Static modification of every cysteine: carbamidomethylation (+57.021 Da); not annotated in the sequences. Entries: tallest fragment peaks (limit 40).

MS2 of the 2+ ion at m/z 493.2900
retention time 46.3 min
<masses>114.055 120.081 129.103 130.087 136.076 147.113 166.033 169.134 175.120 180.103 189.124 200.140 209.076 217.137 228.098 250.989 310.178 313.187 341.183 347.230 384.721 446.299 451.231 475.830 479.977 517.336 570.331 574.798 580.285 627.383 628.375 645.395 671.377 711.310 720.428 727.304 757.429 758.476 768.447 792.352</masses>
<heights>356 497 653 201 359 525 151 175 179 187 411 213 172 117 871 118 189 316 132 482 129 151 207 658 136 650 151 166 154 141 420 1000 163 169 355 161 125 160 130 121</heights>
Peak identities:
147.113  y1
347.230  y3
446.299  y4
517.336  y5
645.395  y6
758.476  y7
114.055  b1
228.098  b2
341.183  b3
129.103  y1-18
130.087  y1-17
627.383  y6-18
451.231  b4-18
313.187  a3
Best match: [Acetyl]-ANIQAVSLK - 0.99
Molecular formula: C43H76N12O14 | Theoretical neutral mass: 984.5604 Da | Backbone bonds with an ion: 7 of 8 | From protein: Charged multivesicular body protein 2a (CHMP2A, O43633) | Residues: 81-89 | Organism: Homo sapiens | Observed mass: 984.565 Da | Residues the ladder does not order: S7-L8

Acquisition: Source organism: Homo sapiens. The protease here was trypsin. The spectra were recorded with HCD fragmentation.